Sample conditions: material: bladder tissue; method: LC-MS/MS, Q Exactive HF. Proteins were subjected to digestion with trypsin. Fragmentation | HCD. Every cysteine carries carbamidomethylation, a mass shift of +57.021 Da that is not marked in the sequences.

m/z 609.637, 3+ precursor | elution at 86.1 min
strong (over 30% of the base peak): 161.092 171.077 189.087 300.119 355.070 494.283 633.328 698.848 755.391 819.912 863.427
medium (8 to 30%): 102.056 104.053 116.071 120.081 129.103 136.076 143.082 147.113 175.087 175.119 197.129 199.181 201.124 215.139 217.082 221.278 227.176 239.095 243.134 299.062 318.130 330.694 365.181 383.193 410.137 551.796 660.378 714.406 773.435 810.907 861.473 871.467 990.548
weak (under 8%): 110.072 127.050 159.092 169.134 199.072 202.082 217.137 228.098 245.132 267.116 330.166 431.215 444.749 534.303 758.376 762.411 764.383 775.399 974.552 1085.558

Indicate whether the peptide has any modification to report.
The answer is no.

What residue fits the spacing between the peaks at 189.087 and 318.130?
That is a gap of 129.043, so it matches glutamate (E) (residue mass 129.043).

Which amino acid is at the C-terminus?
R = arginine.

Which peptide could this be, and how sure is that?
- TSELMYDVLDESLRR (confident, 99%)

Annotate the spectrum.
- immonium E, 102.056
- immonium M, 104.053
- immonium Y, 136.076
- a2+, 161.092
- b2-H2O+, 171.077
- y1+, 175.119
- b2+, 189.087
- int(SE-H2O), 199.072
- int(SL), 201.124
- int(EL-CO), 215.139
- int(SE), 217.082
- int(LM-CO), 217.137
- int(EL), 243.134
- int(LM), 245.132
- b3-H2O+, 300.119
- b3+, 318.130
- int(SEL), 330.166
- y5++, 330.694
- int(MYD), 410.137
- b4+, 431.215
- y7++, 444.749
- y8++, 494.283
- y9++, 551.796
- y10++, 633.328
- y5+, 660.378
- y11++, 698.848
- y12++, 755.391
- y6-NH3+, 758.376
- y6+, 775.399
- y13-H2O++, 810.907
- y13++, 819.912
- y14++, 863.427
- y7-NH3+, 871.467
- y9-NH3+, 1085.558

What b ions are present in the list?
b2, b3 and b4.

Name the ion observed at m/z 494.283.
The identity of the m/z 494.283 peak is y8++: the last 8 residues (VLDESLRR), charge 2+.

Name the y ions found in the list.
y1, y5, y6, y7, y8, y9, y10, y11, y12, y13 and y14.